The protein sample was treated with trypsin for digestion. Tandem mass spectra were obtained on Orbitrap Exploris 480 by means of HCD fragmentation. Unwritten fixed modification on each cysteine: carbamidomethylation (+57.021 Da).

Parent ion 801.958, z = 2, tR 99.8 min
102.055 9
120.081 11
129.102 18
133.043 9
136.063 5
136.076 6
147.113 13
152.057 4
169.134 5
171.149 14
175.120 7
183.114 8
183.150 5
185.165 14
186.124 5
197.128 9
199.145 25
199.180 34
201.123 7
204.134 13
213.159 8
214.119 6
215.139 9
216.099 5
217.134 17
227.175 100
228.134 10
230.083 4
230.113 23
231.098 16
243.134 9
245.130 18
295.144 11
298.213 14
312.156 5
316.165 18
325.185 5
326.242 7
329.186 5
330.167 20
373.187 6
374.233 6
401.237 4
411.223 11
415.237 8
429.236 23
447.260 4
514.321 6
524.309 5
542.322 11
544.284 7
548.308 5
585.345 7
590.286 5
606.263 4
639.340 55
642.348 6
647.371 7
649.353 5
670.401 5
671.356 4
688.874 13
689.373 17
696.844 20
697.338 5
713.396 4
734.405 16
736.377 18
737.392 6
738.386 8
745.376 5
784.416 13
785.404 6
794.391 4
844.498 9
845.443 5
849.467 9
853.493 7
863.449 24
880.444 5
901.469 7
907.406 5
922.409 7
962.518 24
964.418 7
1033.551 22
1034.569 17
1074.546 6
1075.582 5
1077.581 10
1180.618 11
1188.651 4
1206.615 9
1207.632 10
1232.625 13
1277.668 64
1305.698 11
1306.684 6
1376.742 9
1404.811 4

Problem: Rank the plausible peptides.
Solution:
- ILVPFAVESSLSGVGK (almost certain, 99%)

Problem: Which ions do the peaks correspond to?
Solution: 147.11 y1 | 204.13 y2 | 447.26 y5 | 647.37 y7 | 734.41 y8 | 863.45 y9 | 962.52 y10 | 1033.55 y11 | 1180.62 y12 | 1277.67 y13 | 639.34 y13²⁺ | 1376.74 y14 | 688.87 y14²⁺ | 227.18 b2 | 326.24 b3 | 129.10 y1-H2O | 186.12 y2-H2O | 845.44 y9-H2O | 199.18 a2 | 214.12 internal-GVG | 316.17 internal-PFA | 415.24 internal-VPFA | 102.06 immonium E | 120.08 immonium F | 689.37 y14²⁺ M+1

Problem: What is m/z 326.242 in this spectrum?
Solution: Assignment for m/z 326.242: b3, i.e. the first 3 residues (ILV), charge 1+.